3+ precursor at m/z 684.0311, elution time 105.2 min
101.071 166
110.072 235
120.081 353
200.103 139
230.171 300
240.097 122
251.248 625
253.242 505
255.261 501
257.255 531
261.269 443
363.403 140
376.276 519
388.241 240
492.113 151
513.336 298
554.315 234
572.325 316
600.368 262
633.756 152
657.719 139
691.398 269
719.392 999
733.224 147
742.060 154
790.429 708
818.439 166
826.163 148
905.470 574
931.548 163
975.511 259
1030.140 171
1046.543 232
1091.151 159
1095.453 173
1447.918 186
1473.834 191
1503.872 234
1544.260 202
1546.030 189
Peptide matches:
1. (tmt)-SAPSFAQGAVSSMSHK(tmt), confident
Chemical formula: C83[13C]8H146N22[15N]2O27S
Calculated mass: 2049.0719 Da
Mass error: -0.2 ppm
Backbone bonds with an ion: 11 of 15
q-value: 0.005
Protein's organism: Mytilus galloprovincialis
Order not fixed by the main ion series: S1-A2, P3-S4, Q7-G8, S12-M13
Peak labels:
mz,ion
376.276,y1
513.336,y2
600.368,y3
818.439,y5
905.470,y6
388.241,b2
572.325,b4
719.392,b5
790.429,b6
975.511,b8
1046.543,b9
554.315,b4-18
691.398,a5
200.103,internal AQ
101.071,immonium Q
110.072,immonium H
120.081,immonium F
230.171,tag ion

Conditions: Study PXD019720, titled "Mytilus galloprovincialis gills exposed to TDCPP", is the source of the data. The analysed material came from Mytilus galloprovincialis. The sample: run type: fraction series; material: gills; mixed conditions: control, solvent control (acetone) and TDCPP 10 µg/L at 7 and 28 days; extract: high pH reversed-phase peptide fraction; fraction: fraction 8. Cleaved with trypsin. Instrument used: LTQ Orbitrap Elite.